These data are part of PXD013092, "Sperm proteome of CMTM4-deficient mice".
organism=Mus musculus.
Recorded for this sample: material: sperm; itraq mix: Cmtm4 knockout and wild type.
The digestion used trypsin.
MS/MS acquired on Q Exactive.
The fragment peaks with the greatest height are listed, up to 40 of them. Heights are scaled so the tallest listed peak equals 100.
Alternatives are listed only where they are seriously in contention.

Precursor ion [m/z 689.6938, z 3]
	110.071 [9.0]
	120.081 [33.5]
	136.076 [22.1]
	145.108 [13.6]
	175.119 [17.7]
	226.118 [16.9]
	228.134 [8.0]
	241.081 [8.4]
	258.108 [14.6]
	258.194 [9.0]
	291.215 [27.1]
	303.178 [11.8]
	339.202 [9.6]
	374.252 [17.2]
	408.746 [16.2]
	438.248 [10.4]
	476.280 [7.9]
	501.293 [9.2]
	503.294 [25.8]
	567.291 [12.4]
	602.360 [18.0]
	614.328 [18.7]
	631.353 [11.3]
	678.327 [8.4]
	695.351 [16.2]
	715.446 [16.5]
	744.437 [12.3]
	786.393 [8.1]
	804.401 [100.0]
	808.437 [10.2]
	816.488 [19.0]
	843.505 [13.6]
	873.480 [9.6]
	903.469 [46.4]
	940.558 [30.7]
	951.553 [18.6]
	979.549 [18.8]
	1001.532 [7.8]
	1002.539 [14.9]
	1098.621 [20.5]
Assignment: [iTRAQ4plex]-LWGTSDVVQEIQEM[Oxidation]K[iTRAQ4plex]
Probability: 99%
Mass error: -0.1 ppm
Share of listed intensity explained: 51%
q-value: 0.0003
Organism: Mus musculus
Neutral mass: 2066.060 Da
Matched peaks: 291.215 [y1], 438.248 [y2], 567.291 [y3], 695.351 [y4], 808.437 [y5], 258.194 [b1], 501.293 [b3], 804.401 [b6], 903.469 [b7], 1002.539 [b8], 374.252 [y2-CH4SO], 503.294 [y3-CH4SO], 631.353 [y4-CH4SO], 678.327 [y4-NH3], 744.437 [y5-CH4SO], 873.480 [y6-CH4SO], 1001.532 [y7-CH4SO], 786.393 [b6-H2O], 145.108 [cleaved tag]